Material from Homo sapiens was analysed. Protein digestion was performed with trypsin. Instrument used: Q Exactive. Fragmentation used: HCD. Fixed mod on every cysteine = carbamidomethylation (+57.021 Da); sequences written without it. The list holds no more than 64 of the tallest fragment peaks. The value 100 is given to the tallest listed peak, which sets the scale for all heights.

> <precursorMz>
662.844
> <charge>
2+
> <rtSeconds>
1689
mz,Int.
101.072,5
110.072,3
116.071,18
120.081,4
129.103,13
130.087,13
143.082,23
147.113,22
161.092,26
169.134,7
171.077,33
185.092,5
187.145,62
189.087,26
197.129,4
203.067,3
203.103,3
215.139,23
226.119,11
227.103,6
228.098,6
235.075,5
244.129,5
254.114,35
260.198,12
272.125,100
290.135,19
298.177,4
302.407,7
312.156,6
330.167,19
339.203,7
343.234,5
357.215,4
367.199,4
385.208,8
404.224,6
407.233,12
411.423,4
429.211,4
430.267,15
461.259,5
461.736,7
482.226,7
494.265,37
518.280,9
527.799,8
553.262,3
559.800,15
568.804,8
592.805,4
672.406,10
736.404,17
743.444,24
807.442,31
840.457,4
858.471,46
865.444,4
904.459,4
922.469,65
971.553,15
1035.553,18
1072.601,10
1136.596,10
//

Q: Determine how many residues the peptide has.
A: 11 amino acid residues.

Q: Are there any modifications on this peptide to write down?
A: Yes, the following: a diglycine remnant of ubiquitin on K7 and oxidation on M9.

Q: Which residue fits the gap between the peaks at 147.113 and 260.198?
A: It works out to 113.085, which fits leucine or isoleucine (L/I) (residue mass 113.084).

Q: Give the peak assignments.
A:
ion	m/z
y1-H2O	129.103
y1-NH3	130.087
y1	147.113
a2	161.092
b2-H2O	171.077
internal-TT-H2O	185.092
internal-TL-CO	187.145
b2	189.087
internal-TL-H2O	197.129
internal-TT	203.103
internal-TL	215.139
internal-SM(ox)	235.075
y2	260.198
b3-H2O	272.125
b3	290.135
internal-TLD-H2O	312.156
internal-TLD	330.167
y3-CH4SO	343.234
b4-H2O	385.208
y6(2+)	404.224
y3	407.233
internal-DAK(gg)	429.211
y4-CH4SO	430.267
y7(2+)	461.736
y4	494.265
y8(2+)	518.280
y9-H2O(2+)	559.800
y9(2+)	568.804
y5-CH4SO	672.406
y5	736.404
y6-CH4SO	743.444
y6	807.442
y7-CH4SO	858.471
y7-H2O	904.459
y7	922.469
y8-CH4SO	971.553
y8	1035.553
y9-CH4SO	1072.601
y9	1136.596

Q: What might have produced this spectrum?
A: STTLDAK(gg)SM(ox)LK, almost certain, 99%

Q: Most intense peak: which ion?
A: The ion at m/z 272.125 is b3-H2O, corresponding to the first 3 residues (STT), charge 1+ after loss of water.

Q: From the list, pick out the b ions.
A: b2 and b3.

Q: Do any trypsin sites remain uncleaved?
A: No site was missed.

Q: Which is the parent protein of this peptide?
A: Bone morphogenetic protein receptor type-1B (BMPR1B, O00238), residues 293 to 303.